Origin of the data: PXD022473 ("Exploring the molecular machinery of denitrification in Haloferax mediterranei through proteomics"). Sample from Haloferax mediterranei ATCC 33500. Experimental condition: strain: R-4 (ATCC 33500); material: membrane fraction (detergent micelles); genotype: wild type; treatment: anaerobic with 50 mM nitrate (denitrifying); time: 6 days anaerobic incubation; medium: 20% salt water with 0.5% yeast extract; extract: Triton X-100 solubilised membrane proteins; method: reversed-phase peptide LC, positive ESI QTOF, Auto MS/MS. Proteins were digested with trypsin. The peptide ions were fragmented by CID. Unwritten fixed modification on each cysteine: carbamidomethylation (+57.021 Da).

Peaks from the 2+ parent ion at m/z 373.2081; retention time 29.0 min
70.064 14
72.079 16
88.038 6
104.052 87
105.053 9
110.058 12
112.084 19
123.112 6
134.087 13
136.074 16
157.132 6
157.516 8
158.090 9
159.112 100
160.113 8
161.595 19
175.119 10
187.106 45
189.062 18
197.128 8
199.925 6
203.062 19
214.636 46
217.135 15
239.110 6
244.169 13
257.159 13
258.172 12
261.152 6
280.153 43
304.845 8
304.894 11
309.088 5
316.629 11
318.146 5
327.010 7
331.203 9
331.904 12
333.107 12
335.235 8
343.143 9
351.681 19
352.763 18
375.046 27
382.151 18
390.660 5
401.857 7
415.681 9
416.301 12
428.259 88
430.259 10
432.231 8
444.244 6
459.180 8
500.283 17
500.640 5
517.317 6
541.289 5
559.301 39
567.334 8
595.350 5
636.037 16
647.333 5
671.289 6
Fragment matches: y1 +R 175.119; y3 +GV 331.203; y4 +P 428.259; y4++ 214.636; y5 +M 559.301; y5++ 280.153; b2 +SV 187.106; b3 +M 318.146; y1-NH3 158.090; y2-NH3 257.159; a2 159.112; imm P 70.064; imm V 72.079; imm M 104.052
Best match: SVMPGVR
ID confidence: good, 95%
PTMs: none
Chemical formula: C31H56N10O9S
Precursor error: +8.6 ppm
Backbone bonds with an ion: 4 of 6
Source protein: Probable branched-chain amino acid transport ATP-binding protein LivG (livG, I3R8C6)
Order not fixed by the main ion series: S1-V2, G5-V6